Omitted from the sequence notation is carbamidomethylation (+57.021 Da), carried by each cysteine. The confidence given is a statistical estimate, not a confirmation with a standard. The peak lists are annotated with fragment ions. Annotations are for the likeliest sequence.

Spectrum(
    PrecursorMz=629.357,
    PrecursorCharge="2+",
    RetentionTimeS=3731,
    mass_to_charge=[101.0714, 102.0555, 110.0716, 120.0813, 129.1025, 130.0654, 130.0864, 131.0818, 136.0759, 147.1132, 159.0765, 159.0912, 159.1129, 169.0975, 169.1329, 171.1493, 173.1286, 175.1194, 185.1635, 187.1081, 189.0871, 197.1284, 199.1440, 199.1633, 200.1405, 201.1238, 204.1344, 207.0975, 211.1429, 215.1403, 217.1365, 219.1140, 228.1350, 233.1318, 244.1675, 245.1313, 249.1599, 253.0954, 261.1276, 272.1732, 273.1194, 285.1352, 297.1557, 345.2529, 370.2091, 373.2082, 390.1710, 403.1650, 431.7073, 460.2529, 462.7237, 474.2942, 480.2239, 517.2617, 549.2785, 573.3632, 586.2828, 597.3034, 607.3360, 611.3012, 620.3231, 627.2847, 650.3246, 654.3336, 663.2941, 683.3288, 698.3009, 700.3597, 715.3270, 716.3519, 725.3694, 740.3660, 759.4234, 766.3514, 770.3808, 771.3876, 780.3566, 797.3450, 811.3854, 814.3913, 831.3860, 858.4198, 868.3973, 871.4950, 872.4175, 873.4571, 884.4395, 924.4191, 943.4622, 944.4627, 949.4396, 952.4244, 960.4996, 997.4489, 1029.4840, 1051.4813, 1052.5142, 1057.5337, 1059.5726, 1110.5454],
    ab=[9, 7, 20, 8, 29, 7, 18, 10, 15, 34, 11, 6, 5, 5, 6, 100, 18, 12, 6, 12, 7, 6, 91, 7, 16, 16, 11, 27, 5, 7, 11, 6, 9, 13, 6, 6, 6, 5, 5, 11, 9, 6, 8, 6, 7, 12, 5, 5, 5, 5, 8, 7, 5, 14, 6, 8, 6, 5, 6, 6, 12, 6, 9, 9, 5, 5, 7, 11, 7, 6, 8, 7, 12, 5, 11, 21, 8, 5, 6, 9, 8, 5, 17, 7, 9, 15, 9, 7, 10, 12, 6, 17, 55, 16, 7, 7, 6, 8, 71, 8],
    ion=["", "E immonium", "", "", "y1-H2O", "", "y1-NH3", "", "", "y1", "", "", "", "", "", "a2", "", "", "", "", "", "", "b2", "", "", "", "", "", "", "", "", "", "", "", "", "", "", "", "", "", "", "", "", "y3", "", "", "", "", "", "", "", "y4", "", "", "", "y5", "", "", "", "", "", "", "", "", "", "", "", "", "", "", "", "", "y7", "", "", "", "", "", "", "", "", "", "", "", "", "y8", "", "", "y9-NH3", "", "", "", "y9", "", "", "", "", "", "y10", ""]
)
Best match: VVVSNGEVEVVK
How sure: almost certain, 99%
PTMs: none
Matched intensity: 38%
Cleavages seen: 8 of 11
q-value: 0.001
Order not shown by the fragments: G6-E7

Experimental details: Protease used: trypsin. Fragmentation: HCD.